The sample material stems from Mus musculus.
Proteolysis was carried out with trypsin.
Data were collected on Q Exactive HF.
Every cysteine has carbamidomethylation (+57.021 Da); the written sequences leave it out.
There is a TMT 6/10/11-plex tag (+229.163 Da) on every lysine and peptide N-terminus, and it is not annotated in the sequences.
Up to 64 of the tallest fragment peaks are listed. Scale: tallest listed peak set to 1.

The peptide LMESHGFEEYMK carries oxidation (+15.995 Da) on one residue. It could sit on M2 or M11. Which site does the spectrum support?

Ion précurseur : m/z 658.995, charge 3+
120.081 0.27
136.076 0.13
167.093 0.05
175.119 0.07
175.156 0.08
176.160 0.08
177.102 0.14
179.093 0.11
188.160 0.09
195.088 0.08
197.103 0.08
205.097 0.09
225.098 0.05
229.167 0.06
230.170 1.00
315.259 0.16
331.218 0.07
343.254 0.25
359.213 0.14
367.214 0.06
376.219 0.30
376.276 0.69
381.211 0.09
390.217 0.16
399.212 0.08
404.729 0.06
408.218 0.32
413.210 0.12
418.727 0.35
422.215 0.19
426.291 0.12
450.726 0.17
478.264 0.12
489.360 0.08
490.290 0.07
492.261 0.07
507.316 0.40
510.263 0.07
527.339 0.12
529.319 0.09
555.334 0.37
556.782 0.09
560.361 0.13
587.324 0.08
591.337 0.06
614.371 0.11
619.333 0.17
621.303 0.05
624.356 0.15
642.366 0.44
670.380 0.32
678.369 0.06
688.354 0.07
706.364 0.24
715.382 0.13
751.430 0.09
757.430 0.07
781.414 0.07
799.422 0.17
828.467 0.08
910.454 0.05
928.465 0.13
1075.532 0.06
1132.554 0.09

With the modification on M2 there is a fit to y2 at 507.316, y3 at 670.380 and b4 at 706.364; with it on M11 there is not. M2 is the modified position, so the peptide reads LM[+15.9949]ESHGFEEYMK.

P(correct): 99%
Assigned peaks: {"tag ion": 230.17, "y1": 376.28, "b4-CH4SO": 642.37, "y2": 507.32, "b3-CH4SO": 555.33, "y3": 670.38, "Imm-F": 120.08, "b1": 343.25, "b4": 706.36, "b5++": 422.22, "b3": 619.33, "y4": 799.42, "b6++": 450.73, "a1": 315.26, "Imm-Y": 136.08, "y5": 928.47, "b5-H2O++": 413.21, "b2-CH4SO": 426.29, "y7": 1132.55, "y4-H2O": 781.41, "b4-H2O": 688.35, "b2": 490.29, "a4": 678.37, "a3": 591.34, "y6": 1075.53, "y5-H2O": 910.45}